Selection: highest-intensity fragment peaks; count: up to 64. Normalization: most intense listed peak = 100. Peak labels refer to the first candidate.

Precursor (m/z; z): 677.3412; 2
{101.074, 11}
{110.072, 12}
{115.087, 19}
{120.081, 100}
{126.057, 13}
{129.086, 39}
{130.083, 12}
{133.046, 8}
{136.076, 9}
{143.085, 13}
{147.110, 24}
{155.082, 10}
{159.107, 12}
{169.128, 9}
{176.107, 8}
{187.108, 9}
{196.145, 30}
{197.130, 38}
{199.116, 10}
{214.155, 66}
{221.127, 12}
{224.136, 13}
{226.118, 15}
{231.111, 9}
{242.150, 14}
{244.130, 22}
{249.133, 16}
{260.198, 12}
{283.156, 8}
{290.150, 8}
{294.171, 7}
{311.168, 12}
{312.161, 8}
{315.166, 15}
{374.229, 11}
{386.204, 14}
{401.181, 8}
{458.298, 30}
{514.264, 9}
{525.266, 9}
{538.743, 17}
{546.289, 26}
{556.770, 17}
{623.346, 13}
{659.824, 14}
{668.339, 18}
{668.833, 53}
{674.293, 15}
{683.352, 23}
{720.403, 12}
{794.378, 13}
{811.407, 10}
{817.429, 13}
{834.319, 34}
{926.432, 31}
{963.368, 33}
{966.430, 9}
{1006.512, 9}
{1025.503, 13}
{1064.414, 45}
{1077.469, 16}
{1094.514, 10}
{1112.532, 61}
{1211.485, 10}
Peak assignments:
| m/z | ion |
|---|---|
| 147.110 | y1 +K |
| 260.198 | y2 +L |
| 546.289 | y5 +GDN |
| 683.352 | y6 +H |
| 811.407 | y7 +Q |
| 926.432 | y8 +D |
| 1025.503 | y9 +V |
| 1112.532 | y10 +S |
| 556.770 | y10++ |
| 242.150 | b2 +QI |
| 794.378 | y7-NH3 |
| 1094.514 | y10-H2O |
| 224.136 | b2-H2O |
| 311.168 | b3-H2O |
| 525.266 | b5-H2O |
| 1077.469 | b10-NH3 |
| 538.743 | b10-H2O++ |
| 214.155 | a2 |
| 668.339 | precursor-H2O++ |
| 668.833 | precursor-NH3++ |
| 110.072 | imm(H) |
Putative peptide: QISVDQHGDNLK (confidence 0.99)
Formula: C56H92N18O21
Explained intensity: 39%
Bonds covered: 8 of 11
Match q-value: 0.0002
Protein: Keratin, type II cytoskeletal 4 (KRT4, P19013)
Neutral mass: 1352.668 Da

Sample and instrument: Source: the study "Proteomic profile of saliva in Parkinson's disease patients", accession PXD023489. The sample analysed here came from Homo sapiens. Sample conditions: material: saliva. Peptides were produced with trypsin as the protease. Mass spectrometer: Q Exactive.